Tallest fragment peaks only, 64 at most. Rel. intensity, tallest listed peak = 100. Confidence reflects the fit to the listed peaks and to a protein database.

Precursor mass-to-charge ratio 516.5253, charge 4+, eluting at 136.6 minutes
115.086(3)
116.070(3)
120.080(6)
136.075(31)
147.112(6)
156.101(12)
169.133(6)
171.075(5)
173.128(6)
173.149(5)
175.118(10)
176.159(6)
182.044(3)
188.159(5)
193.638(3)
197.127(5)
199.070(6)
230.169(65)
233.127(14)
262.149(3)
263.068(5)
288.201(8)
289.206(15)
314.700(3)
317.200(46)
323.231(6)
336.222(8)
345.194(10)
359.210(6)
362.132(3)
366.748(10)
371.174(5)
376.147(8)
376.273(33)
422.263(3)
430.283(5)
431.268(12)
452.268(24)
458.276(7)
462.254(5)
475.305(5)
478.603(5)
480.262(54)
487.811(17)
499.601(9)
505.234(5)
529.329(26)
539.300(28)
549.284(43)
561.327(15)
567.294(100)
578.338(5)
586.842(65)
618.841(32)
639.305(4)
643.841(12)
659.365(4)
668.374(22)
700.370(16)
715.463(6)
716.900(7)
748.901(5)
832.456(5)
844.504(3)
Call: [+229.1629]-SYSPYDM[+15.9949]LESIRK[+229.1629] (almost certain, 99%)
Modified residues: a TMT 6/10/11-plex tag on the N-terminus, oxidation on M7 and a TMT 6/10/11-plex tag on K13
Formula: C86[13C]8H149N19[15N]2O28S
Monoisotopic mass: 2062.0811 Da
Error: -4.3 ppm
Share of listed intensity explained: 77%
Precursor neutral mass: 2062.072 Da
Residues the ladder does not order: I11-R12
Fragment assignments: 136.08 [Imm-Y], 230.17 [cleaved tag], 263.07 [internal DM[+15.9949]], 289.21 [a1], 317.20 [b1], 323.23 [y3^2+], 366.75 [y4^2+], 376.15 [internal PYD], 376.27 [y1], 422.26 [y5-H2O^2+], 431.27 [y5^2+], 452.27 [a2], 462.25 [b2-H2O], 480.26 [b2], 487.81 [y6^2+], 499.60 [y10^3+], 529.33 [y7-CH4SO^2+], 539.30 [a3], 549.28 [b3-H2O], 561.33 [y7^2+], 567.29 [b3], 586.84 [y8-CH4SO^2+], 618.84 [y8^2+], 668.37 [y9-CH4SO^2+], 700.37 [y9^2+], 715.46 [y4-NH3], 716.90 [y10-CH4SO^2+], 748.90 [y10^2+], 844.50 [y5-NH3]

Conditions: The study covers Mus musculus and Rattus norvegicus. Enzyme: trypsin. Spectrometer: Q Exactive HF.